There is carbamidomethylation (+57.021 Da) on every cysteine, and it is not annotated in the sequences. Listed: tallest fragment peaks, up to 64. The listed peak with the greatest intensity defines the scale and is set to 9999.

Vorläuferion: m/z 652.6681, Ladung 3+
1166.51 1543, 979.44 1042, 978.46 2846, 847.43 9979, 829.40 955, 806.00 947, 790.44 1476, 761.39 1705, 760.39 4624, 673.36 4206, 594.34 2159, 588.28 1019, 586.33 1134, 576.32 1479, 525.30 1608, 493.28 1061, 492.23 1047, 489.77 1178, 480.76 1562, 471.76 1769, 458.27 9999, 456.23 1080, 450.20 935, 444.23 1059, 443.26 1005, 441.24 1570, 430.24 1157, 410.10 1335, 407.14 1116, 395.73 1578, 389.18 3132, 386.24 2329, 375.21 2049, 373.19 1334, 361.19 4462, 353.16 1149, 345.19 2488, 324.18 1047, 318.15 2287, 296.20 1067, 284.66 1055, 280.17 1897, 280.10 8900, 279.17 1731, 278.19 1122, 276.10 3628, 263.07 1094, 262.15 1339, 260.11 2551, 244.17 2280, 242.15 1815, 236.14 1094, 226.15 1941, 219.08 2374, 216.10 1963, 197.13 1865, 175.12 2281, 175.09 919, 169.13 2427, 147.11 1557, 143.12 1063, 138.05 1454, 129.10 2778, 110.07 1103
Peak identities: 110.07 (immonium H); 175.12 (y1); 262.15 (y2); 284.66 (y5-H2O^2); 353.16 (int NHT); 395.73 (b7^2); 430.24 (b8-H2O^2); 441.24 (y4-NH3); 458.27 (y4); 480.76 (b9-H2O^2); 489.77 (b9^2); 493.28 (b4); 576.32 (b5-H2O); 586.33 (y5); 594.34 (b5); 673.36 (y6); 760.39 (y7); 847.43 (y8); 978.46 (y9)
Assignment: KLNHTPVSTMSSSQPVSR
How sure: 0.99
PTMs: none; Formula: C81H138N26O28S; Calculated mass: 1954.9895 Da; Precursor mass error: -3.6 ppm; Intensity explained: 38%; Protein match: Activating transcription factor 7-interacting protein 1 (ATF7IP, Q6VMQ6); Protein positions: 984-1001; Species: Homo sapiens; Order not shown by the fragments: K1-H4, P6-V7, S8-T9, P15-V16

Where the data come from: The sample was sourced from Homo sapiens. Sample details: clinical group: histologically normal; time: adult; material: CD8+ T cells; extract: basic reversed-phase peptide fractionation; method: basic reversed-phase fractionation, LTQ Orbitrap Elite; fraction: 07. The enzyme used for digestion was trypsin. Fragmentation: HCD.